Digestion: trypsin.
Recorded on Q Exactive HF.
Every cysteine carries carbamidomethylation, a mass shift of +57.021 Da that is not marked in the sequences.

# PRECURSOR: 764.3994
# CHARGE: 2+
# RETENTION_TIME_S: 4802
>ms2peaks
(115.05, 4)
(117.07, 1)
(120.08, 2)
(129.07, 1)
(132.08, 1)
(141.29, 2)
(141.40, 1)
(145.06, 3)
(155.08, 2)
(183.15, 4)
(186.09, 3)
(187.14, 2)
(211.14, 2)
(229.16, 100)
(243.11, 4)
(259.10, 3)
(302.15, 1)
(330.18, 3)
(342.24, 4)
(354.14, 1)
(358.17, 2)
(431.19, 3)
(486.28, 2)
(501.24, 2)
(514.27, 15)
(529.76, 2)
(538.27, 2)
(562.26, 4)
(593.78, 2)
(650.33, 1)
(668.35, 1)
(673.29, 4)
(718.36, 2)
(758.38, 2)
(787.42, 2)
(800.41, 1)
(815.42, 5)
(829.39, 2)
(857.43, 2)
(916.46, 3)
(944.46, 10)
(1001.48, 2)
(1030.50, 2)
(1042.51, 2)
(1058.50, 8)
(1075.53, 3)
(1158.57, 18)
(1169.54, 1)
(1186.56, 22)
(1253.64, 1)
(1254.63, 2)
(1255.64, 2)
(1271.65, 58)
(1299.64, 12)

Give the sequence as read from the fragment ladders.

The precursor, m/z 764.3994 with charge state 2+, has neutral mass 1526.784 Da.

For the b series, read from the N-terminus and start from a proton (1.007):
b2 145.06: +144.05 = a gap, perhaps G + S
b ion 259.10: +114.04 = a gap consistent with N, or G + G
b ion 358.17: +99.07 = V
b ion 514.27: +156.10 = R
b ion 668.35: +154.08 = a gap, perhaps G + P
b ion 815.42: +147.07 = F
b ion 944.46: +129.04 = E
b ion 1001.48: +57.02 = G
b ion 1058.50: +57.02 = G
b ion 1186.56: +128.06 = Q
b ion 1299.64: +113.08 = L/I
The gap from the last b ion to the whole peptide (MH+, less water) is 210.14, which corresponds to a gap, perhaps L/I + P

What the steps support is (144.05 Da)(114.04 Da)VR(154.08 Da)FEGGQL(210.14 Da); they leave the rest open. Any L could be I.

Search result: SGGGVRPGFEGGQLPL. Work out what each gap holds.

144.05 Da is SG, whose residues add up to 144.053.
114.04 Da is GG, whose residues add up to 114.043.
154.08 Da is PG, whose residues add up to 154.074.
210.14 Da is PL, whose residues add up to 210.137.
Calculated mass 1526.784 Da; observed 1526.784 Da.

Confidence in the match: 0.99
Interpreted peaks: internal GG 115.05 | a2 117.07 | Imm-F 120.08 | b2 145.06 | internal PG 155.08 | internal GQ 186.09 | y2-18 211.14 | y2 229.16 | internal GGQ 243.11 | b4 259.10 | internal PGF 302.15 | a5 330.18 | y3 342.24 | b5 358.17 | internal PGFE 431.19 | a6 486.28 | b11^2 501.24 | b6 514.27 | b12^2 529.76 | b13^2 593.78 | b14^2 650.33 | b8 668.35 | a9 787.42 | b9 815.42 | a10 916.46 | b10 944.46 | b11 1001.48 | a12 1030.50 | b12 1058.50 | a13 1158.57 | b13-17 1169.54 | b13 1186.56 | a14 1271.65 | b14 1299.64